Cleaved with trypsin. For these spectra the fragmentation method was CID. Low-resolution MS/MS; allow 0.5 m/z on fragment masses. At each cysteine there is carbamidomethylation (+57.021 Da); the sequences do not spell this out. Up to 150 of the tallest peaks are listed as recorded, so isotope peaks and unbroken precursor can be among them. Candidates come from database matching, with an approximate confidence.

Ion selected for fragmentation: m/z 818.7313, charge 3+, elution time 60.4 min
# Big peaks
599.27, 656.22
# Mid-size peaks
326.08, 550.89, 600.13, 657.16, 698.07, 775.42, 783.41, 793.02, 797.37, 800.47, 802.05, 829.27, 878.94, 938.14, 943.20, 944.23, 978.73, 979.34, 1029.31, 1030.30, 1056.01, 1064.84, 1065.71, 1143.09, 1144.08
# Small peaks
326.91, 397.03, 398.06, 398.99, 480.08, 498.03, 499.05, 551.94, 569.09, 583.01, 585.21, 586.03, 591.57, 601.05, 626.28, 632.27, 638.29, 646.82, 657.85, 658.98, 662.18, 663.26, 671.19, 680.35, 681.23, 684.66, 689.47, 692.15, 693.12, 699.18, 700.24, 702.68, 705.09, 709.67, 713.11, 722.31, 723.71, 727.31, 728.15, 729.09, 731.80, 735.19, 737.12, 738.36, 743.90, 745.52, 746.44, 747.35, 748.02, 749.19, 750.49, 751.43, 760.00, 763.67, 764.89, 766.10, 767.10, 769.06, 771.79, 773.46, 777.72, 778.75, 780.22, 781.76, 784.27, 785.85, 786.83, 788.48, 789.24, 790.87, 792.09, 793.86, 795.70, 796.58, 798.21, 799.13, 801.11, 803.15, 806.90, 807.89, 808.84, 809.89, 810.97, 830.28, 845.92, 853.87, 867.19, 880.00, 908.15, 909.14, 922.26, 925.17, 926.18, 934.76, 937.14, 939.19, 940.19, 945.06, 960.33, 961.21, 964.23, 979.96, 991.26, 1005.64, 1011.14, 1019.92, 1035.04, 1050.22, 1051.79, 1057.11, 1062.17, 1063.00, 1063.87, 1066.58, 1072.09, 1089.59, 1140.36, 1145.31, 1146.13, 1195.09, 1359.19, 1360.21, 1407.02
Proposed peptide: (+42.01)-ALVATAEVCDANPHM(+15.99)IQTGELR
Estimated confidence: 0.99
Elemental formula: C102H168N30O36S2 | Calculated mass: 2453.1679 Da | Mass error: +1.7 ppm | Explained intensity: 37% | Bond coverage: 11 of 21 | Order not fixed by the main ion series: A1-V3, D10-A11, M15-R22
Fragment ions: 326.08 b(3), 397.03 b(4), 398.06 b(4) isotope, 480.08 b(5)-H2O, 498.03 b(5), 499.05 b(5) isotope, 550.89 y(9)++, 569.09 b(6), 599.27 y(10)++, 656.22 y(11)++, 698.07 b(7), 746.44 b(14)++, 749.19 y(13)++, 797.37 b(8), 829.27 y(14)++, 878.94 y(15)++, 943.20 y(16)++, 978.73 y(17)++, 1029.31 y(18)++, 1064.84 y(19)++, 1143.09 b(11), 1144.08 b(11) isotope